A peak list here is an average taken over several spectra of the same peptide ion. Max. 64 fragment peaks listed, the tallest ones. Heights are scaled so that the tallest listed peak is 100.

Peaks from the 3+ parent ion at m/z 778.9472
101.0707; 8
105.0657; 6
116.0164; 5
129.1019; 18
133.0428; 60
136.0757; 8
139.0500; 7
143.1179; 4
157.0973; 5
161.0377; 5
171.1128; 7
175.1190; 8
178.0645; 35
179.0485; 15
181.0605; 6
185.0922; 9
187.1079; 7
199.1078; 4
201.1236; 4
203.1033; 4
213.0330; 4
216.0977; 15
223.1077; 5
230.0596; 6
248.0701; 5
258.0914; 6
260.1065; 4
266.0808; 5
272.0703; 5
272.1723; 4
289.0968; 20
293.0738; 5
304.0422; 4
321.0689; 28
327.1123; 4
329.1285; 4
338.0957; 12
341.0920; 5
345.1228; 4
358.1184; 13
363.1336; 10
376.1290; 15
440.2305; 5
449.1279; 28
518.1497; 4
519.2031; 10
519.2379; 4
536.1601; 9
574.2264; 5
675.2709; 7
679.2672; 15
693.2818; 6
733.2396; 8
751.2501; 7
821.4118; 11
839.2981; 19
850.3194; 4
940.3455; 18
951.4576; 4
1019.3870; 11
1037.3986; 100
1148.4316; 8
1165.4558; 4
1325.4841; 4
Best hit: SQC[Carbamidomethyl]C[Carbamidomethyl]QSVC[Carbamidomethyl]C[Carbamidomethyl]QPTC[Carbamidomethyl]C[Carbamidomethyl]RPSC[Carbamidomethyl]
How sure: 99%
Formula: C84H139N31O33S7
Share of listed intensity explained: 73%
Bond coverage: 15 of 17
Protein match: Keratin-associated protein 4-6 (KRTAP4-6, Q9BYQ5)
Location: 127-144
Order taken from the database: S1-Q2, Q5-S6
Peaks accounted for: immonium Q at 101.0707, immonium C(cam) at 133.0428, PS-CO internal at 157.0973, y1-H2O at 161.0377, PT-CO internal at 171.1128, y1 at 179.0485, PS internal at 185.0922, SV internal at 187.1079, PT internal at 199.1078, b2 at 216.0977, y2-H2O at 248.0701, VC[Carbamidomethyl] internal at 260.1065, y2 at 266.0808, QC[Carbamidomethyl] internal at 289.0968, C[Carbamidomethyl]C[Carbamidomethyl]-CO internal at 293.0738, C[Carbamidomethyl]C[Carbamidomethyl] internal at 321.0689, y3-H2O at 345.1228, b3-H2O at 358.1184, y3 at 363.1336, b3 at 376.1290, QC[Carbamidomethyl]C[Carbamidomethyl] internal at 449.1279, b4-H2O at 518.1497, y8++ at 519.2031, y4 at 519.2379, b4 at 536.1601, y9-H2O++ at 574.2264, PTC[Carbamidomethyl]C[Carbamidomethyl]R internal at 675.2709, y5 at 679.2672, b6-H2O at 733.2396, b6 at 751.2501, y6 at 839.2981, b7 at 850.3194, y7 at 940.3455, y8-H2O at 1019.3870, y8 at 1037.3986, y9-NH3 at 1148.4316, y9 at 1165.4558, y10 at 1325.4841

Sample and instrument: The origin of the sample is Homo sapiens. Fragmentation was carried out by HCD.